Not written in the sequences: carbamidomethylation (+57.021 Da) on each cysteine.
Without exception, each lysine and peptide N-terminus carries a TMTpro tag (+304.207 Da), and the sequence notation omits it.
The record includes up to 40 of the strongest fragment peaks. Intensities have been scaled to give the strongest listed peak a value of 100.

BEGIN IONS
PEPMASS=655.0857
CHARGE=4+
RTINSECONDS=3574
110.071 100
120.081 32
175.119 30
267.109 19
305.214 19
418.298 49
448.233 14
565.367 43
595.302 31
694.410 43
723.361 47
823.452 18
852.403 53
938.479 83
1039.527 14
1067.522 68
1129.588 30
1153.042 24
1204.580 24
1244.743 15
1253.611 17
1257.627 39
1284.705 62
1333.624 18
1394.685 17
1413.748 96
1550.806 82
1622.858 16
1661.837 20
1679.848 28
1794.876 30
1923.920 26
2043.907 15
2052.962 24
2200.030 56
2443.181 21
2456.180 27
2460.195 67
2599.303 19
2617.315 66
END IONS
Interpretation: LFEEDEHEKEQFCIR - 0.99
PTMs: only the fixed ones
Formula: C103[13C]14H179N25[15N]4O36S
Calculated monoisotopic mass: 2616.3139 Da
Precursor mass error: -0.1 ppm
Matched intensity: 79%
Bond coverage: 13 of 14
Observed mass: 2616.314 Da
Order taken from the database: C13-I14
Assigned peaks:
y1	175.119
y3	448.233
y4	595.302
y5	723.361
y6	852.403
y7	1284.705
y8	1413.748
y9	1550.806
y10	1679.848
y11	1794.876
y12	1923.920
y13	2052.962
y14	2200.030
b1	418.298
b2	565.367
b3	694.410
b4	823.452
b5	938.479
b6	1067.522
b7	1204.580
b8	1333.624
y10-H2O	1661.837
a6	1039.527
prec	2617.315
int EH	267.109
imm(H)	110.071
imm(F)	120.081
tag ion	305.214

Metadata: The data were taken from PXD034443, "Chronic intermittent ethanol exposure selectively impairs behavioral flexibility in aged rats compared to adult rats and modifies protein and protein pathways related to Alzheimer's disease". Sample origin: Rattus norvegicus. Recorded for this sample: material: hippocampus; time: young adult (8 weeks old at start); tmt mix: ethanol gavage and water gavage rats; fraction: 19. Proteins were subjected to digestion with trypsin. Data were collected on Q Exactive HF.